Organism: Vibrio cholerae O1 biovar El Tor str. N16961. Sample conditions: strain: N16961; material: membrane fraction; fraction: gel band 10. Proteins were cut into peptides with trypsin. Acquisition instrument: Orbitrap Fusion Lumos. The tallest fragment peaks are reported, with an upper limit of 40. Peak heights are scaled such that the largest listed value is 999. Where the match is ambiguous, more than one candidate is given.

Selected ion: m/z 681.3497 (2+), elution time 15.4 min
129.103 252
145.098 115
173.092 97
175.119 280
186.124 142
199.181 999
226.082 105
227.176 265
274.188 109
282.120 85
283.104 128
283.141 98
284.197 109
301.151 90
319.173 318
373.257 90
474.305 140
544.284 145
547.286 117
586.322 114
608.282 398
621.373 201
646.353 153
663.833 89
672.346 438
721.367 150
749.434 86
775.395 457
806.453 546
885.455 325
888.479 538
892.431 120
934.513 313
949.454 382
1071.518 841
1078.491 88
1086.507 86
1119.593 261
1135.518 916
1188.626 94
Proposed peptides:
1. IIGEGGNLGM[+15.9949]TQR, probability 0.90
2. QNGQQGQFTVVR, probability 0.05
Monoisotopic mass: 1360.6769 Da | Precursor error: +5.8 ppm | Share of listed intensity explained: 53% | Cleavages seen: 7 of 12 | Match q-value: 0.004 | Order taken from the database: G6-N7, G9-Q12
Annotation for the first candidate:
175.119 y1+
608.282 y5+
721.367 y6+
892.431 y8+
949.454 y9+
1078.491 y10+
1135.518 y11+
227.176 b2+
284.197 b3+
544.284 y5-CH4SO+
885.455 y9-CH4SO+
1071.518 y11-CH4SO+
199.181 a2+
672.346 p-H2O++
Likely co-fragmented peptide: TADGKIEVLDGSR (2+), giving b2+ 173.092, y3+ 319.173, y5+ 547.286, b6+ 586.322, y6+ 646.353, y7+ 775.395, y8+ 888.479, y11+ 1188.626